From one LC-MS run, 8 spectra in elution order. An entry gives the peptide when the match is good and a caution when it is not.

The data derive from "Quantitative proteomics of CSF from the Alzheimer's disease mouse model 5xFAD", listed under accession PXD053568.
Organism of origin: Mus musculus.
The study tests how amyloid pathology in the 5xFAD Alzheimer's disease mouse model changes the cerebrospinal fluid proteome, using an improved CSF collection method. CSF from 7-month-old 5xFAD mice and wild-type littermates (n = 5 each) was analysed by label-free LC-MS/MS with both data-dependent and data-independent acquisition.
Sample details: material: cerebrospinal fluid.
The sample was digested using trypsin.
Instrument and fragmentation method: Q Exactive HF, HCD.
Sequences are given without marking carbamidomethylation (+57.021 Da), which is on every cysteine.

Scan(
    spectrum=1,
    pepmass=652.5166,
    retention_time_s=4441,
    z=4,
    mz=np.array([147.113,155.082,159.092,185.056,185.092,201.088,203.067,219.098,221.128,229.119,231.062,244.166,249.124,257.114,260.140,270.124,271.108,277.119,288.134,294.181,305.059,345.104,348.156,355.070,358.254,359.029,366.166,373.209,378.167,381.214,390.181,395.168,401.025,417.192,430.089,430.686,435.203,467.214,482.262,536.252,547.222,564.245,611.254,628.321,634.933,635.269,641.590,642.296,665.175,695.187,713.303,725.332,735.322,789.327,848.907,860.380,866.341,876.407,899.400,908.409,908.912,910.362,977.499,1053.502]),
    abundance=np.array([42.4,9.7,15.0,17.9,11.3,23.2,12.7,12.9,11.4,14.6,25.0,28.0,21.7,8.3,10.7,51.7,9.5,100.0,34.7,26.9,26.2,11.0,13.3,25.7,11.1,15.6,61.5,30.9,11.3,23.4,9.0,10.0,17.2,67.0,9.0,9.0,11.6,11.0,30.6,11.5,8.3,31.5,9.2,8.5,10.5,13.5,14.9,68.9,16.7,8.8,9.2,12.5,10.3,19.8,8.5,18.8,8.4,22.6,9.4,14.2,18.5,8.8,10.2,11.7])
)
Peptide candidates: unassigned

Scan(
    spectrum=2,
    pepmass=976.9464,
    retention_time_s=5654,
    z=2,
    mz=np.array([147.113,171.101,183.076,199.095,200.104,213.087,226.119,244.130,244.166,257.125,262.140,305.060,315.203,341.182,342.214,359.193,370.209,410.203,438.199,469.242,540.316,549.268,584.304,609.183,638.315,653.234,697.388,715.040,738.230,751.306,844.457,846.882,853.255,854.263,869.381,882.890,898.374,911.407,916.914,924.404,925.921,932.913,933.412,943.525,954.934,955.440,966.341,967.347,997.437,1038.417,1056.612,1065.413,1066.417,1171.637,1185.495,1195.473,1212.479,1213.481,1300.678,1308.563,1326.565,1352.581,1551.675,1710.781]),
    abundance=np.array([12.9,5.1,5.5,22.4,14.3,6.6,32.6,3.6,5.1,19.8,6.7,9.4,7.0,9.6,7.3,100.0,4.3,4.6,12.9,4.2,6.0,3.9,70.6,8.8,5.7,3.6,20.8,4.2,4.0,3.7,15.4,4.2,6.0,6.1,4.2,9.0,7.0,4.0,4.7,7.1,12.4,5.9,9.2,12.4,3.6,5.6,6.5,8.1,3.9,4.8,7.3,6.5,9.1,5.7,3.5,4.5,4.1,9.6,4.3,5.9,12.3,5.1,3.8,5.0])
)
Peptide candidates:
* AQGLTEEDIVFLPQPDK plus an iron(III) ion in place of three protons (+52.911 Da), site not determined (probable)
Protein match: Prostaglandin-H2 D-isomerase (Ptgds, O09114)
Taxon: Mus musculus
Peak labels: 147.113 is y1 +K | 262.140 is y2 +D | 359.193 is y3 +P | 584.304 is y5 +PQ | 697.388 is y6 +L | 844.457 is y7 +F | 943.525 is y8 +V | 1056.612 is y9 +I | 1171.637 is y10 +D | 1300.678 is y11 +E | 200.104 is b2 +AQ | 257.125 is b3 +G | 370.209 is b4 +L | 244.130 is y2-H2O | 341.182 is y3-H2O | 469.242 is y4-H2O | 932.913 is y16-NH3++ | 183.076 is b2-NH3 | 342.214 is a4 | 213.087 is internal-PD | 226.119 is internal-PQ | 438.199 is internal-PQPD | 933.412 is y16-NH3++ 13C

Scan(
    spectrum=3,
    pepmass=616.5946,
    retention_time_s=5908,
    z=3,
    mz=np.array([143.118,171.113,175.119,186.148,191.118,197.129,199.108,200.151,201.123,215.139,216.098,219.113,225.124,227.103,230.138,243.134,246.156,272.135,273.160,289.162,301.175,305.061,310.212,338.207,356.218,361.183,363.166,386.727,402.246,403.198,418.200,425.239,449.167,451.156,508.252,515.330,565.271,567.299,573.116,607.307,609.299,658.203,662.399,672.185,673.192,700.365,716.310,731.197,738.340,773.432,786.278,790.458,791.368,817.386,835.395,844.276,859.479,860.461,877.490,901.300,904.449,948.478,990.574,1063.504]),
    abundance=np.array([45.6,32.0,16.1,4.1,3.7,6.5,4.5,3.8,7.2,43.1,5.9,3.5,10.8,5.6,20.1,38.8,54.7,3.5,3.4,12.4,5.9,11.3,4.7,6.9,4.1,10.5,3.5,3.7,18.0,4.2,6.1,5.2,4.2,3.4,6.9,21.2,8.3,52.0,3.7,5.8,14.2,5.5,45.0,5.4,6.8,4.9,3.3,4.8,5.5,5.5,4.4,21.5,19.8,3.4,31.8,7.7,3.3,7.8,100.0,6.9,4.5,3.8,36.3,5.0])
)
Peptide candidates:
* VAFGEDIDLPETFDAR, carrying an iron(III) ion in place of three protons (+52.911 Da) at an undetermined site (probable)
Protein match: Cathepsin B (Ctsb, P10605)
Taxon: Mus musculus
Peak labels: 175.119 is y1 +R | 246.156 is y2 +A | 361.183 is y3 +D | 508.252 is y4 +F | 609.299 is y5 +T | 738.340 is y6 +E | 835.395 is y7 +P | 418.200 is y7++ | 948.478 is y8 +L | 1063.504 is y9 +D | 171.113 is b2 +VA | 672.185 is b6 | 817.386 is y7-H2O | 143.118 is a2

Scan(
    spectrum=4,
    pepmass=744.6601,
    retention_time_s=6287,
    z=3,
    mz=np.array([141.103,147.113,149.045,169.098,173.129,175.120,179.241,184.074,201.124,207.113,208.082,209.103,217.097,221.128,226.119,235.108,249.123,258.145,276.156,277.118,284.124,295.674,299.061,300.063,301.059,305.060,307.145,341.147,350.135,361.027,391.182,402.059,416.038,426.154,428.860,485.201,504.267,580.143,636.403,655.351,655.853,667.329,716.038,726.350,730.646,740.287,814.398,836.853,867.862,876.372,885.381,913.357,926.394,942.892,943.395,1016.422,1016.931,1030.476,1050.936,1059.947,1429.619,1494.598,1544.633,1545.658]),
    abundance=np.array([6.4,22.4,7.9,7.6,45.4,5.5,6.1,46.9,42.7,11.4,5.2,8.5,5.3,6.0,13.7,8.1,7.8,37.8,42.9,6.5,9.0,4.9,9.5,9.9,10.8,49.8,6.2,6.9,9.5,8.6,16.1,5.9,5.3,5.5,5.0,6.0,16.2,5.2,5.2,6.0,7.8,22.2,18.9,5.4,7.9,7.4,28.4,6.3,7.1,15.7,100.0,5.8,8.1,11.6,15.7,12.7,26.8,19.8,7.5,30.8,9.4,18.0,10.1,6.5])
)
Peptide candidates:
* ISFDPQDTFESEFYLDEK with a sodium ion in place of a proton (+21.982 Da) (unlocalised) (probable)
Peak labels: 147.113 is y1 +K | 276.156 is y2 +E | 391.182 is y3 +D | 504.267 is y4 +L | 667.329 is y5 +Y | 814.398 is y6 +F | 1030.476 is y8 +SE | 1429.619 is y11 +TFE[Cation:Na] | 1544.633 is y12 +D | 836.853 is y13++ +Q | 885.381 is y14++ +P | 942.892 is y15++ +D | 1016.422 is y16++ +F | 1059.947 is y17++ +S | 201.124 is b2 +IS | 258.145 is y2-H2O | 876.372 is y14-H2O++ | 1050.936 is y17-H2O++ | 173.129 is a2 | 207.113 is internal-SF-CO | 217.097 is internal-SF-H2O | 221.128 is internal-TF-CO | 226.119 is internal-PQ | 235.108 is internal-SF | 249.123 is internal-TF | 277.118 is internal-EF | 341.147 is internal-DPQ | 350.135 is internal-SFD | 740.287 is internal-PQDTFE[Cation:Na] | 943.395 is y15++ 13C | 1016.931 is y16++ 13C

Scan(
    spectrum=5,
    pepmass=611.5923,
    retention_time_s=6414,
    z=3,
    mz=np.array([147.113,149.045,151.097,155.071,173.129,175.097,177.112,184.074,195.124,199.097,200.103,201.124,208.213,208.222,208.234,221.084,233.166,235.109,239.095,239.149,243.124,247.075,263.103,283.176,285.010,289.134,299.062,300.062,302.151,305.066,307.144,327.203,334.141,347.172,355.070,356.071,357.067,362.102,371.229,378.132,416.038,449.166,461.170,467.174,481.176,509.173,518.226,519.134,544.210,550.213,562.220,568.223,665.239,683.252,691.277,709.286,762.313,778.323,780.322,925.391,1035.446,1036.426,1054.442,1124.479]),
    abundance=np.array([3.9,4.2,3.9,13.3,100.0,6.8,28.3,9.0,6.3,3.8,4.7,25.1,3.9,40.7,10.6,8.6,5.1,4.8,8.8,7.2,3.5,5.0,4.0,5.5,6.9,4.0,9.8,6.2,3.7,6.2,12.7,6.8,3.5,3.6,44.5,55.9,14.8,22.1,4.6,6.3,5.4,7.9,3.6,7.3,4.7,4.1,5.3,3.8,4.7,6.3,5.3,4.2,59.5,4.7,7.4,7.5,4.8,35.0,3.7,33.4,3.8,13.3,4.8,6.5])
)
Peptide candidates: unassigned

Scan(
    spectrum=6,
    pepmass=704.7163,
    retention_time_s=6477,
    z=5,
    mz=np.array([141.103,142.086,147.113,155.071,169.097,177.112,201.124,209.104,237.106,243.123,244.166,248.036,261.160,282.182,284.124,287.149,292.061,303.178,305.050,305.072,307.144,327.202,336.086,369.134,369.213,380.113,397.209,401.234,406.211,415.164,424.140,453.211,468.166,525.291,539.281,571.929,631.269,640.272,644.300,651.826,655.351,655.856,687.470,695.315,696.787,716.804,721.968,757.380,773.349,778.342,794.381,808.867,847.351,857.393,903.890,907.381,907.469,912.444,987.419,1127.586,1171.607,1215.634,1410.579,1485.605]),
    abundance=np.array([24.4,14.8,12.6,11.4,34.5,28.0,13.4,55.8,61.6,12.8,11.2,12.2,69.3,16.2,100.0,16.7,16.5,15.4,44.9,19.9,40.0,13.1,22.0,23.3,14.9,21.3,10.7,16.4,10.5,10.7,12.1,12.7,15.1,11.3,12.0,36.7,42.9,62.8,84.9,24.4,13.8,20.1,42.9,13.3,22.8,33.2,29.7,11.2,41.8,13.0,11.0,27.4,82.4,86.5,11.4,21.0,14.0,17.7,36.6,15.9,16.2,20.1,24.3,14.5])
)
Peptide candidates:
* AHCLSEVEHDTMPADLPAIAADFVEDQEVCK with a sodium ion in place of a proton (+21.982 Da); the site is not settled (uncertain)
Peak labels: 147.113 is y1 +K | 307.144 is y2 +C | 406.211 is y3 +V | 778.342 is y6 +DQE | 907.381 is y7 +E | 716.804 is y12++ | 773.349 is y13++ +I | 808.867 is y14++ +A | 857.393 is y15++ +P | 209.104 is b2 +AH | 369.134 is b3 +C | 640.272 is b11++ | 1410.579 is b12 +M | 847.351 is b15++ +PAD | 903.890 is b16++ +L | 631.269 is b11-H2O++ | 696.787 is b12-H2O++ | 282.182 is internal-LPA | 284.124 is internal-PAD | 327.202 is internal-AIAA | 397.209 is internal-PADL | 415.164 is internal-MPAD

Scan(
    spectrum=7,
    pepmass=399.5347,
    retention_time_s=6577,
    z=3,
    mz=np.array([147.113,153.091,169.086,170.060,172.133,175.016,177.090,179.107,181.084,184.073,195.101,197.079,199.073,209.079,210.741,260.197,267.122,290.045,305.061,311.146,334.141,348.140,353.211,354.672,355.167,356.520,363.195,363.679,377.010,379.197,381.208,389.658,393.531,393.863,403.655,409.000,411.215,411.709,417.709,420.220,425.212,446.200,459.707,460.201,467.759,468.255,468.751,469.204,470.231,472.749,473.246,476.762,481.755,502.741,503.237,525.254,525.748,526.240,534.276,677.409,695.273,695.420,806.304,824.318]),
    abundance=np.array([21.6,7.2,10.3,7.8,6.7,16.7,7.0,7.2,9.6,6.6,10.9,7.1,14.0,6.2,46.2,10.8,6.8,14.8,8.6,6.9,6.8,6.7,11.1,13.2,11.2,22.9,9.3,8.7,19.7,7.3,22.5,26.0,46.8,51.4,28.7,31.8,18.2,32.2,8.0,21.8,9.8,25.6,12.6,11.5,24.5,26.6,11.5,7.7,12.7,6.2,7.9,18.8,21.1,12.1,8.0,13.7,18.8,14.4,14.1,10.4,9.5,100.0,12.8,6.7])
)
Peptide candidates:
* EDLIWEILK plus a calcium ion in place of two protons (+37.947 Da), site not determined (probable)
Protein match: Serotransferrin (Tf, Q921I1)
Taxon: Mus musculus
Peak labels: 147.113 is y1 +K | 260.197 is y2 +L | 363.679 is y5++ +WE[Cation:Ca]I | 420.220 is y6++ +I | 476.762 is y7++ +L | 534.276 is y8++ +D | 356.520 is y8+++ | 824.318 is b6 | 354.672 is y5-H2O++ | 355.167 is y5-NH3++ | 411.215 is y6-H2O++ | 411.709 is y6-NH3++ | 467.759 is y7-H2O++ | 806.304 is b6-H2O | 393.531 is precursor-H2O+++ | 393.863 is precursor-H2O+++ 13C

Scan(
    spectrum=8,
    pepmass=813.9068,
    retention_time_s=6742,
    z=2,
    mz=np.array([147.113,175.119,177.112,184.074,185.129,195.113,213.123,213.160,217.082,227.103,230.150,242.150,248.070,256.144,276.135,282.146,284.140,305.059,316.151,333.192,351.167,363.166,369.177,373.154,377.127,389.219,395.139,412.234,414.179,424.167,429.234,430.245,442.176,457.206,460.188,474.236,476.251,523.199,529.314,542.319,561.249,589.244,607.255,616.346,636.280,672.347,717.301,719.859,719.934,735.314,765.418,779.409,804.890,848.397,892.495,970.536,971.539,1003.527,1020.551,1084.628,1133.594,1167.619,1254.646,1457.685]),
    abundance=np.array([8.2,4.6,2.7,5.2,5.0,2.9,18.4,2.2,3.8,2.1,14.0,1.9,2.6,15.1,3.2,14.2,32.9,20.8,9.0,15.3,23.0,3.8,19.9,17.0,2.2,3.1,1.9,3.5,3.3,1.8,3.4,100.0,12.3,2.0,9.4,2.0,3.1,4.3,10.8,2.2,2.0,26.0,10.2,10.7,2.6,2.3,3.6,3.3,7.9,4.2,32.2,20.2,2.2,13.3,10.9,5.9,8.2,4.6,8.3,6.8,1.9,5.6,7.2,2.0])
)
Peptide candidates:
* [Formyl]-ALCSFQIYSVPWK (probable)
Error: +4.8 ppm
Backbone bonds with an ion: 11 of 12
Protein match: Cystatin-C (Cst3, P21460)
Taxon: Mus musculus
Peak labels: 147.113 is y1 +K | 333.192 is y2 +W | 430.245 is y3 +P | 529.314 is y4 +V | 616.346 is y5 +S | 779.409 is y6 +Y | 892.495 is y7 +I | 1020.551 is y8 +Q | 1167.619 is y9 +F | 1254.646 is y10 +S | 213.123 is b2 +[Formyl]-AL | 373.154 is b3 +C | 460.188 is b4 +S | 607.255 is b5 +F | 735.314 is b6 +Q | 848.397 is b7 +I | 412.234 is y3-H2O | 1003.527 is y8-NH3 | 195.113 is b2-H2O | 442.176 is b4-H2O | 589.244 is b5-H2O | 717.301 is b6-H2O | 185.129 is a2 | 242.150 is internal-QI | 248.070 is internal-CS | 256.144 is internal-PW-CO | 276.135 is internal-FQ | 284.140 is internal-PW | 363.166 is internal-SFQ | 377.127 is internal-CSF-H2O | 389.219 is internal-FQI | 395.139 is internal-CSF | 476.251 is internal-SFQI | 523.199 is internal-CSFQ